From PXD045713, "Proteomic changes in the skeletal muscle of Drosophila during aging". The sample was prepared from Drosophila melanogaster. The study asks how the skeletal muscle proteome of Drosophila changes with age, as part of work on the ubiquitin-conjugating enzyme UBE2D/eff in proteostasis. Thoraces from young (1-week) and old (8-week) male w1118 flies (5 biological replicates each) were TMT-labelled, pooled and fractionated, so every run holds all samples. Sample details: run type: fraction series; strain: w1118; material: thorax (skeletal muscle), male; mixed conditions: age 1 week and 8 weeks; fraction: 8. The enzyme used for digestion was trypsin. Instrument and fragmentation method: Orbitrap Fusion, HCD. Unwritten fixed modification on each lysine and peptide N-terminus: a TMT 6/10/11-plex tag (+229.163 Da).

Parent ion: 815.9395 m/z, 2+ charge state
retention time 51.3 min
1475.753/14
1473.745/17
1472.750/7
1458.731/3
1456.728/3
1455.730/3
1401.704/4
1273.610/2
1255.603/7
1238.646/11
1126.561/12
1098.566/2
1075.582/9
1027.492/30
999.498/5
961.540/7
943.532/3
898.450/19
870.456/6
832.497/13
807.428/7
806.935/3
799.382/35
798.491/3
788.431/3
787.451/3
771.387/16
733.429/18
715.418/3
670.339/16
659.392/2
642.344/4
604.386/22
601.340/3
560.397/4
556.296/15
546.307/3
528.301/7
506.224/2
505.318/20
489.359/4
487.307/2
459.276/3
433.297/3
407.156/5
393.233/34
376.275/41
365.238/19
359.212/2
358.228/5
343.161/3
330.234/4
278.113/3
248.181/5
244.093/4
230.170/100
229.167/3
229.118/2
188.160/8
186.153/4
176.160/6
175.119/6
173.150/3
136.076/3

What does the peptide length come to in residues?
A total of 9 residues.

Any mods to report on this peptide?
No, none to report.

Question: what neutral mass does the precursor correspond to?
Neutral mass: 1629.864 Da; formula: (m/z − 1.00728) × 2.

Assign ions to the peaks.
376.275 = y(1), 505.318 = y(2), 604.386 = y(3), 733.429 = y(4), 832.497 = y(5), 961.540 = y(6), 1075.582 = y(7), 1238.646 = y(8), 393.233 = b(1), 556.296 = b(2), 670.339 = b(3), 799.382 = b(4), 898.450 = b(5), 1027.492 = b(6), 1126.561 = b(7), 1255.603 = b(8), 487.307 = y(2)-H2O, 715.418 = y(4)-H2O, 943.532 = y(6)-H2O, 365.238 = a(1), 528.301 = a(2), 642.344 = a(3), 771.387 = a(4), 870.456 = a(5), 999.498 = a(6), 1098.566 = a(7), 806.935 = precursor-H2O 2+, 807.428 = precursor-NH3 2+, 229.118 = int EV, 244.093 = int NE, 278.113 = int YN, 343.161 = int NEV, 407.156 = int YNE, 506.224 = int YNEV, 136.076 = Imm-Y, 230.170 = whole tag

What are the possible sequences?
1. YYNEVEVEK | 99%

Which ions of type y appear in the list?
y1, y2, y3, y4, y5, y6, y7 and y8.

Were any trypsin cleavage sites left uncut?
None.